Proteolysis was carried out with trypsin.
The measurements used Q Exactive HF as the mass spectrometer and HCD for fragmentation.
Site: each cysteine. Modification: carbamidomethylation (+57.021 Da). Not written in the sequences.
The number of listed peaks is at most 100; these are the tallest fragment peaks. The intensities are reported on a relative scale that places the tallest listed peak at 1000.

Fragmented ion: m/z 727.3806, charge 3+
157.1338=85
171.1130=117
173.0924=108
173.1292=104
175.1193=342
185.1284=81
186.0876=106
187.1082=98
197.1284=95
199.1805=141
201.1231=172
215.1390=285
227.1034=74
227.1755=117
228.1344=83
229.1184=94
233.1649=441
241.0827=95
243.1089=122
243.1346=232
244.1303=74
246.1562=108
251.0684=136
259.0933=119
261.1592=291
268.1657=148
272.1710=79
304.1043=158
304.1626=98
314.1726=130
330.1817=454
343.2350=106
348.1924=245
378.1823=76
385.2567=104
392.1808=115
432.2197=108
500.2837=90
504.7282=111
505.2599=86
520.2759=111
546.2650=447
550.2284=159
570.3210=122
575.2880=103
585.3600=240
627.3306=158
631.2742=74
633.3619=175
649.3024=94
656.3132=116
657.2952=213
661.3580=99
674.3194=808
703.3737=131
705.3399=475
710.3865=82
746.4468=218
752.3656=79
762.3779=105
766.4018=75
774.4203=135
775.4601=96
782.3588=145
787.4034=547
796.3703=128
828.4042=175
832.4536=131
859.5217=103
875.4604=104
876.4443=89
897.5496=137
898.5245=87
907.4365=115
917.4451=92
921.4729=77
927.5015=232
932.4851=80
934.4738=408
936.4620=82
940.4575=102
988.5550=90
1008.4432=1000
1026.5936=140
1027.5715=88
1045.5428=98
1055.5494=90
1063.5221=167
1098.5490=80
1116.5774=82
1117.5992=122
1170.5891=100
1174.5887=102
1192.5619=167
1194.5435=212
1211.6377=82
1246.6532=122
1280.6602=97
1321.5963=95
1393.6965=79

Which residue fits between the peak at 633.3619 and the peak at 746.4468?
Taking the difference yields 113.0849, in agreement with leucine or isoleucine (L/I), residue mass 113.0841.

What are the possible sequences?
IKDYLLLEEEFIQNQER
Probability: 99%

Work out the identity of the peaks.
y1+ 175.1193
y2+ 304.1626
y3+ 432.2197
y4+ 546.2650
y5+ 674.3194
y6+ 787.4034
y7+ 934.4738
y8+ 1063.5221
y9+ 1192.5619
y10+ 1321.5963
b4+ 520.2759
b5+ 633.3619
b6+ 746.4468
b7+ 859.5217
b8+ 988.5550
b9+ 1117.5992
b10+ 1246.6532
y5-H2O+ 656.3132
y5-NH3+ 657.2952
y7-NH3+ 917.4451
DYL internal 392.1808

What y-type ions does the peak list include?
y1, y2, y3, y4, y5, y6, y7, y8, y9 and y10.